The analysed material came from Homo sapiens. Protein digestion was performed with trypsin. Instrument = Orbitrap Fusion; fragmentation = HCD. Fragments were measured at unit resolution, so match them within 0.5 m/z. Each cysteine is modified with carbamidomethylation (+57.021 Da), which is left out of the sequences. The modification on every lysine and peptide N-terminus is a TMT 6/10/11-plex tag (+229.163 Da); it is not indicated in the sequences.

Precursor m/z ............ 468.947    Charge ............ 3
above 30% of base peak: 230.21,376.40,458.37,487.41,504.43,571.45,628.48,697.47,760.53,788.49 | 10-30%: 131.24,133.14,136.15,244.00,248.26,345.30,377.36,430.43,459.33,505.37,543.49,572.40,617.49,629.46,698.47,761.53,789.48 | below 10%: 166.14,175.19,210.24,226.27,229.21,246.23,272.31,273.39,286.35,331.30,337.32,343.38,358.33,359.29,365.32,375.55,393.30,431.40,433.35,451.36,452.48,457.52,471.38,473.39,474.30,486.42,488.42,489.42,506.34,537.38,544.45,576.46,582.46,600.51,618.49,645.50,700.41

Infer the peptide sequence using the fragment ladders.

Precursor m/z 468.947, charge 3+, neutral mass 1403.819 Da.

y fragments, read from the C-terminus, starting with one water and one proton (19.018):
y1 376.40: +357.38 = K(+229.16)
y2 504.43: +128.03 = Q
y3 617.49: +113.06 = L/I
What is left from the last y ion to MH+: 787.34 = residues left unassigned

From the N-terminus, the b series, with one proton (1.007) as its origin:
b1 345.30: +344.29 = D with the terminal +229.16
b2 458.37: +113.07 = L/I
b3 571.45: +113.08 = L/I
b4 628.48: +57.03 = G
b5 788.49: +160.01 = C(+57.02)
Last b -> MH+ - H2O (whole peptide): 598.33 = residues left unassigned

With a calculated mass of 1403.821 Da, DLIGCLQK is the matched peptide. Note that the steps do not separate L from I.

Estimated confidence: high, 99%
Peak annotations: 345.30 b(1), 358.33 y(1)-H2O, 359.29 y(1)-NH3, 376.40 y(1), 377.36 y(1) isotope, 430.43 a(2), 451.36 b(6) 2+, 458.37 b(2), 459.33 b(2) isotope, 486.42 y(2)-H2O, 487.41 y(2)-NH3, 488.42 y(2)-NH3 isotope, 504.43 y(2), 505.37 y(2) isotope, 543.49 a(3), 571.45 b(3), 572.40 b(3) isotope, 617.49 y(3), 618.49 y(3) isotope, 628.48 b(4), 629.46 b(4) isotope, 788.49 b(5), 789.48 b(5) isotope